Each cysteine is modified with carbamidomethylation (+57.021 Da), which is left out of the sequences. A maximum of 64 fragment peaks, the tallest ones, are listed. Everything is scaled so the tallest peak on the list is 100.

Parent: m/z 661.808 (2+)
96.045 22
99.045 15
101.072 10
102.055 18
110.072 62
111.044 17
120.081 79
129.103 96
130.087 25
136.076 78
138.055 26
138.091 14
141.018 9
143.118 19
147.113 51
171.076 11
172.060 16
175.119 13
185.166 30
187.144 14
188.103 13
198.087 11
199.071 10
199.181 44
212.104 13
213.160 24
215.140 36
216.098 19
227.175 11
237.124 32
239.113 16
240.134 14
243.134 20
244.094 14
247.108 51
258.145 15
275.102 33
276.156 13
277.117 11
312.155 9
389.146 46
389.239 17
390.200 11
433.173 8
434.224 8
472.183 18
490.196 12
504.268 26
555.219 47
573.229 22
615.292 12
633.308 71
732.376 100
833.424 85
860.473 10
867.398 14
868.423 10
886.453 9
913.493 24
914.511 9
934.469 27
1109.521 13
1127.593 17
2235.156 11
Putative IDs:
1) [-17.0265]-QYNTTVEDLEK: 0.99
PTMs: cyclisation to pyroglutamate on the N-terminus | Intensity explained: 56% | Cleavages seen: 9 of 10 | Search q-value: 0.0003 | Order taken from the database: Q1-Y2
Peak identities: 147.113 = y1 | 276.156 = y2 | 389.239 = y3 | 504.268 = y4 | 633.308 = y5 | 732.376 = y6 | 833.424 = y7 | 934.469 = y8 | 275.102 = b2 | 389.146 = b3 | 490.196 = b4 | 129.103 = y1-H2O | 130.087 = y1-NH3 | 258.145 = y2-H2O | 615.292 = y5-H2O | 472.183 = b4-H2O | 573.229 = b5-H2O | 247.108 = a2 | 188.103 = internal NT-CO | 198.087 = internal NT-H2O | 215.140 = internal LE-CO | 216.098 = internal NT | 243.134 = internal LE | 101.072 = immonium Q | 102.055 = immonium E | 136.076 = immonium Y

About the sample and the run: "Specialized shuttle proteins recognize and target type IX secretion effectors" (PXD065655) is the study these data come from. This sample is of Flavobacterium johnsoniae origin. Sample conditions: strain: CJ1827 (streptomycin-resistant derivative of ATCC 17061); material: cell lysate; medium: Casitone Yeast Extract (CYE); extract: anti-GFP co-immunoprecipitation after DSSO cross-linking. Proteins were digested with trypsin. Spectrometer: Q Exactive Plus. Where isotope peaks gave a fragment's charge, it was converted to its singly charged m/z.